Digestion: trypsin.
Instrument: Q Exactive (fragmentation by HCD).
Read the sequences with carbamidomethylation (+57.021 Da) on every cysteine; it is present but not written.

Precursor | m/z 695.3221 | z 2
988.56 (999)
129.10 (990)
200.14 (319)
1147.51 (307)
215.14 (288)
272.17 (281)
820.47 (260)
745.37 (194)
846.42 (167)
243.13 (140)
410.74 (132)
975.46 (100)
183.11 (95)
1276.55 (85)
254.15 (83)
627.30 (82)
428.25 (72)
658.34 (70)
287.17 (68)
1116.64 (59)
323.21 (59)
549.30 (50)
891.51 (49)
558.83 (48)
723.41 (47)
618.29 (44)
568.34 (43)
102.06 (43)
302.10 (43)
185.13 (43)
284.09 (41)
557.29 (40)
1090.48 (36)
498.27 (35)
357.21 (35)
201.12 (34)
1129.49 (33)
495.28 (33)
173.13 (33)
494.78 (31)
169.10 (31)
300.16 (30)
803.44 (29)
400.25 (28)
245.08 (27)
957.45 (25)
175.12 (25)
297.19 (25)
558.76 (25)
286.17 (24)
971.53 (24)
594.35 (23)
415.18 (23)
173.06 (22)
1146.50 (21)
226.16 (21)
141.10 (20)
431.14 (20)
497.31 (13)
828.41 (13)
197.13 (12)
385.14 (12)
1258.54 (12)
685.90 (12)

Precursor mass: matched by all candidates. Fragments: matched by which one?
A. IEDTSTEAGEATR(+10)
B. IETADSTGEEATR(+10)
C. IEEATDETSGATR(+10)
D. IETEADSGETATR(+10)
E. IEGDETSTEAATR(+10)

Pick E, IEGDETSTEAATR(+10). Per candidate, the matched b and y ions number 6 for A, 6 for B, 6 for C, 6 for D and 15 for E.

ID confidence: high
Explained peaks:
E immonium	102.06
y1	185.13
a2	215.14
b2	243.13
internal-EGD-H2O	284.09
y2	286.17
b3	300.16
internal-EGD	302.10
y3	357.21
b4	415.18
y4	428.25
internal-EGDE	431.14
y5	557.29
y6	658.34
y7	745.37
y8-H2O	828.41
y8	846.42
y9-H2O	957.45
y9	975.46
y10	1090.48
y11	1147.51
y12-H2O	1258.54
y12	1276.55